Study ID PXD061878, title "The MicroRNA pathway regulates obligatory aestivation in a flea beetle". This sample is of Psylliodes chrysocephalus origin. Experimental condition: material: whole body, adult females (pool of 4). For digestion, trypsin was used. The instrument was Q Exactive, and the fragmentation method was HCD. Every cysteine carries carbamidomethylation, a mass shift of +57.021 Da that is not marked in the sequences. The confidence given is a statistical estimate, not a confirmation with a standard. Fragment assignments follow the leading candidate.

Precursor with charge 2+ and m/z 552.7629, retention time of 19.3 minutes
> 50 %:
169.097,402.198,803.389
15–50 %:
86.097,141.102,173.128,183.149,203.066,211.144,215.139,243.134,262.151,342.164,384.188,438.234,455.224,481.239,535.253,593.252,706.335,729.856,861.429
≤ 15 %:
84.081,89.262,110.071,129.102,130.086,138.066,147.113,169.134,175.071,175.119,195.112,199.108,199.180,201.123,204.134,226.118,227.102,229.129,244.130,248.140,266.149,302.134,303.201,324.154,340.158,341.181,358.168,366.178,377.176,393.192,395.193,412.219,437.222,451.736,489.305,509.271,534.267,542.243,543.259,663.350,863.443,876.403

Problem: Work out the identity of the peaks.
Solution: 175.119 y(1) | 262.151 y(2) | 377.176 y(3) | 593.252 y(5) | 706.335 y(6) | 803.389 y(7) | 402.198 y(7)^2 | 451.736 y(8)^2 | 203.066 b(2) | 302.134 b(3) | 393.192 y(7)-H2O^2 | 175.071 a(2) | 542.243 int(PLSED) | 86.097 L/I immonium

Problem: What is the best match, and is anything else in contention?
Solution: SDVPLSEDSR (99%)

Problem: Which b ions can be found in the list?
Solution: b2 and b3.

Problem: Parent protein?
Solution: non-specific serine/threonine protein kinase (PSYICH_LOCUS4557, A0A9P0CR31), residues 45 to 54.

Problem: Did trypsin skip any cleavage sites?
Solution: No missed sites.

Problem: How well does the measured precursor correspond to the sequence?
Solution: Calc. m/z 552.7620, error +1.6 ppm.